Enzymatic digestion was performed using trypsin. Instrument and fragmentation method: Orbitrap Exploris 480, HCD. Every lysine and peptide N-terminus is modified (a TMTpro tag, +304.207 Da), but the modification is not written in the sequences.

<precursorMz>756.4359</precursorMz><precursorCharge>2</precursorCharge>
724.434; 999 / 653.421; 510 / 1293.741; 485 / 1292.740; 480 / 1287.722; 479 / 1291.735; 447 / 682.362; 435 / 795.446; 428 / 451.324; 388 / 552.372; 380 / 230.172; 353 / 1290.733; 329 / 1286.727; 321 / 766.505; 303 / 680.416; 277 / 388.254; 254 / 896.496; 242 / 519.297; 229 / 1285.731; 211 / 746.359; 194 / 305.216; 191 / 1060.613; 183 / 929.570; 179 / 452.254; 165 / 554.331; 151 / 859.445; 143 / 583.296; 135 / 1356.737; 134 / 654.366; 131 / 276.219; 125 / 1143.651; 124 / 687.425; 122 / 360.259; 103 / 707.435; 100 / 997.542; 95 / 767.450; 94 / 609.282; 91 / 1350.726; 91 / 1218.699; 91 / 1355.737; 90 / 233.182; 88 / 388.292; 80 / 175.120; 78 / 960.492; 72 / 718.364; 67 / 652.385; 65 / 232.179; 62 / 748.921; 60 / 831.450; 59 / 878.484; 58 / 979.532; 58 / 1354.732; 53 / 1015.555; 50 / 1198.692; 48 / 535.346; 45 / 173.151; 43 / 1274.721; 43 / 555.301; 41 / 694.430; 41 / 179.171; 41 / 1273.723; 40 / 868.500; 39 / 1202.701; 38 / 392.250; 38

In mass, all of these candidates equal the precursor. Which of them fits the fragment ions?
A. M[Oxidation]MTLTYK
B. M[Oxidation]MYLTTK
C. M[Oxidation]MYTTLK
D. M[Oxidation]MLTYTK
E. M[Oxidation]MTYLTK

B, peptide M[Oxidation]MYLTTK. Number of matched b and y ions: 5 for A, 11 for B, 7 for C, 7 for D and 7 for E.

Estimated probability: 99%
Ion assignments: 305.22: whole tag; 451.32: y1+; 452.25: b1+; 519.30: b2-CH4SO+; 535.35: y2-NH3+; 552.37: y2+; 555.30: a2+; 583.30: b2+; 653.42: y3+; 682.36: b3-CH4SO+; 718.36: a3+; 724.43: precursor-CH4SO++; 746.36: b3+; 766.51: y4+; 795.45: b4-CH4SO+; 831.45: a4+; 859.45: b4+; 896.50: b5-CH4SO+; 929.57: y5+; 960.49: b5+; 997.54: b6-CH4SO+; 1060.61: y6+